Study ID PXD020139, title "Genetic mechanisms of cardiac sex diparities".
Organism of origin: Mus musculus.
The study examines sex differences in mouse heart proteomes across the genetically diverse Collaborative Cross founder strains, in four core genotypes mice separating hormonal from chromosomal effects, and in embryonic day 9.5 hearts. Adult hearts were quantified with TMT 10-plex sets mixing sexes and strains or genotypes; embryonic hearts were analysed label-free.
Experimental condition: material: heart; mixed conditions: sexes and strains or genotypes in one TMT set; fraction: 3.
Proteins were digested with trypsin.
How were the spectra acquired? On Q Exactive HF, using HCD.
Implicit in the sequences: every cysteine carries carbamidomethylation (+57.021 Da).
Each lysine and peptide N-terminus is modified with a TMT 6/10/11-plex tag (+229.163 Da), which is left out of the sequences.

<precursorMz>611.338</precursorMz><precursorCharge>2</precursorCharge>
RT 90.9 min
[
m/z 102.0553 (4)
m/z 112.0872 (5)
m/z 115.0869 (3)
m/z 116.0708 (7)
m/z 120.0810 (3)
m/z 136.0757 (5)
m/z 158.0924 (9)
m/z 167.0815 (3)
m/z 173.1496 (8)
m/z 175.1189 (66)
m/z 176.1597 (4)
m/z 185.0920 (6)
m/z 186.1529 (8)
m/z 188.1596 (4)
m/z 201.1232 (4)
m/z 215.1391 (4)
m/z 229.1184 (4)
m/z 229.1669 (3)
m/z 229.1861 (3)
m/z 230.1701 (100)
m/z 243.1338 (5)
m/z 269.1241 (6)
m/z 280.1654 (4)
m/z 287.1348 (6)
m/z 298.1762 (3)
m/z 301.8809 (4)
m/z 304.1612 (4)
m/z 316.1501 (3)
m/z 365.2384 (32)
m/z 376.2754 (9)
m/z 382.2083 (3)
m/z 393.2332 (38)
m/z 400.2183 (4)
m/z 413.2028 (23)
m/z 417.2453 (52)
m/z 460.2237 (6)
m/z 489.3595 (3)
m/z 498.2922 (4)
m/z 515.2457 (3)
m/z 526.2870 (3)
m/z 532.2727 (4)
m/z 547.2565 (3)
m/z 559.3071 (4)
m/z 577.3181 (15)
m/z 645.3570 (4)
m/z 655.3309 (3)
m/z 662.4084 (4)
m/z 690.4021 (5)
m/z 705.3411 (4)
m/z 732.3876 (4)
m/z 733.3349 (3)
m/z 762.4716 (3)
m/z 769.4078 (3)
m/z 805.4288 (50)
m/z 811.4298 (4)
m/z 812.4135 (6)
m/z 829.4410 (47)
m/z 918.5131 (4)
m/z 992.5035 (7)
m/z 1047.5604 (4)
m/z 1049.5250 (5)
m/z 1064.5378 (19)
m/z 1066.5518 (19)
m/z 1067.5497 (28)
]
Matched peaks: immonium E at 102.0553, immonium R-NH3 at 112.0872, immonium Y at 136.0757, y1-NH3 at 158.0924, int. PS-H2O at 167.0815, y1 at 175.1189, int. PS at 185.0920, int. SL at 201.1232, int. LE-CO at 215.1391, int. LD at 229.1184, whole tag at 230.1701, int. LE at 243.1338, int. PSL-H2O at 280.1654, y2-NH3 at 287.1348, int. PSL at 298.1762, y2 at 304.1612, int. SLD at 316.1501, a1 at 365.2384, b1 at 393.2332, y3-NH3 at 400.2183, int. PSLD at 413.2028, y3 at 417.2453, y4-NH3 at 515.2457, int. PSLDL at 526.2870, y4 at 532.2727, b3-H2O at 559.3071, b3 at 577.3181, y5 at 645.3570, int. PSLDLE at 655.3309, a4 at 662.4084, b4 at 690.4021, y6 at 732.3876, b5 at 805.4288, y7-H2O at 811.4298, y7-NH3 at 812.4135, y7 at 829.4410, b6 at 918.5131, b7 at 1047.5604
Suggested sequence: YPSLDLER
Probability correct: 99%
Theoretical neutral mass: 1220.6604 Da; Explained intensity: 76%; Bonds covered: 7 of 7; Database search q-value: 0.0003; From protein: Heterochromatin protein 1-binding protein 3 (Hp1bp3, Q3B7C1); Protein's organism: Mus musculus; Residues whose order the peaks leave open: none